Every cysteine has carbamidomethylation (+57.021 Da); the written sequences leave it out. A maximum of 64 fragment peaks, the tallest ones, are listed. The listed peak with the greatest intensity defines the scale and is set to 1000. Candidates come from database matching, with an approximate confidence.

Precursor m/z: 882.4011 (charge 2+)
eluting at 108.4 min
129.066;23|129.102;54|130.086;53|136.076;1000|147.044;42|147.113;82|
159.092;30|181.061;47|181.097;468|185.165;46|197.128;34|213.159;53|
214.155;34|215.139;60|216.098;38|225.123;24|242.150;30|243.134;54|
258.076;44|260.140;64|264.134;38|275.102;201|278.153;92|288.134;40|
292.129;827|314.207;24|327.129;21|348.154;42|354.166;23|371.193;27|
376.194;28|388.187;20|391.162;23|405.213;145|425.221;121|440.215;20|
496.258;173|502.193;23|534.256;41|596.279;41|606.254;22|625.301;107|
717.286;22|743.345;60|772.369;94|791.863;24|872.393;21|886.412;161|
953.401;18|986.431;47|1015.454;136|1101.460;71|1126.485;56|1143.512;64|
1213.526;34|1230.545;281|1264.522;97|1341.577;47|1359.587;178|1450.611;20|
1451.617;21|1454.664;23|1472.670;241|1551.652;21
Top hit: YQLESQENFEAFMK (prob. 99%)
Formula: C79H114N18O26S; Monoisotopic mass: 1762.7872 Da; Error: +0.2 ppm; Share of listed intensity explained: 77%; Backbone bonds with an ion: 12 of 13; Species: Sparus aurata; Residues whose order the peaks leave open: Y1-Q2
Peak identities:
129.066;23 [?]|129.102;54 [y1-H2O]|130.086;53 [y1-NH3]|136.076;1000 [imm. Y]|147.044;42 [?]|147.113;82 [y1]|
159.092;30 [?]|181.061;47 [?]|181.097;468 [?]|185.165;46 [?]|197.128;34 [?]|213.159;53 [?]|
214.155;34 [internal QL-CO]|215.139;60 [internal LE-CO]|216.098;38 [internal SQ]|225.123;24 [internal LE-H2O]|242.150;30 [internal QL]|243.134;54 [internal LE]|
258.076;44 [?]|260.140;64 [y2-H2O]|264.134;38 [a2]|275.102;201 [b2-NH3]|278.153;92 [y2]|288.134;40 [?]|
292.129;827 [b2]|314.207;24 [?]|327.129;21 [?]|348.154;42 [internal FEA]|354.166;23 [?]|371.193;27 [internal QLE]|
376.194;28 [?]|388.187;20 [b3-NH3]|391.162;23 [internal ENF]|405.213;145 [b3]|425.221;121 [y3]|440.215;20 [?]|
496.258;173 [y4]|502.193;23 [?]|534.256;41 [b4]|596.279;41 [?]|606.254;22 [?]|625.301;107 [y5]|
717.286;22 [?]|743.345;60 [?]|772.369;94 [y6]|791.863;24 [y13-H2O^2]|872.393;21 [?]|886.412;161 [y7]|
953.401;18 [?]|986.431;47 [?]|1015.454;136 [y8]|1101.460;71 [?]|1126.485;56 [y9-NH3]|1143.512;64 [y9]|
1213.526;34 [y10-NH3]|1230.545;281 [y10]|1264.522;97 [?]|1341.577;47 [y11-H2O]|1359.587;178 [y11]|1450.611;20 [?]|
1451.617;21 [?]|1454.664;23 [y12-H2O]|1472.670;241 [y12]|1551.652;21 [?]

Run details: Sample species: Sparus aurata. Experimental condition: material: liver; trial: overcrowding; time: 54 days. Protease used: trypsin. Tandem mass spectra were obtained on Q Exactive.